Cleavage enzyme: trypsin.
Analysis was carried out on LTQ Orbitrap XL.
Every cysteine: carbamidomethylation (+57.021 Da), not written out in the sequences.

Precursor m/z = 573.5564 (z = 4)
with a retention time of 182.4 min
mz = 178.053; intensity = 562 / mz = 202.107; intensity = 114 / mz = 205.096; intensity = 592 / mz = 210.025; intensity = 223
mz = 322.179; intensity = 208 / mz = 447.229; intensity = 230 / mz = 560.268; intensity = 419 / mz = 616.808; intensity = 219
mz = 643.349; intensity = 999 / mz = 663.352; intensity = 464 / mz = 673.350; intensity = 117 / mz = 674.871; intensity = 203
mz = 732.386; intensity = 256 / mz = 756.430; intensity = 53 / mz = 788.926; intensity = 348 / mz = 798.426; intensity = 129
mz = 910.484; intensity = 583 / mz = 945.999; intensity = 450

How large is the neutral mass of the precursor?
In daltons, 2290.196, from (m/z − 1.00728) × 4.

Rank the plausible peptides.
FGVPAGWLDADRHILPVNGTR, probability 99%

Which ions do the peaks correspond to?
643.349 y6 | 205.096 b2 | 910.484 y16^2 | 663.352 y18^3 | 945.999 y17^2 | 788.926 y14^2 | 732.386 y13^2 | 447.229 y4 | 322.179 y6^2 | 674.871 y12^2 | 756.430 y7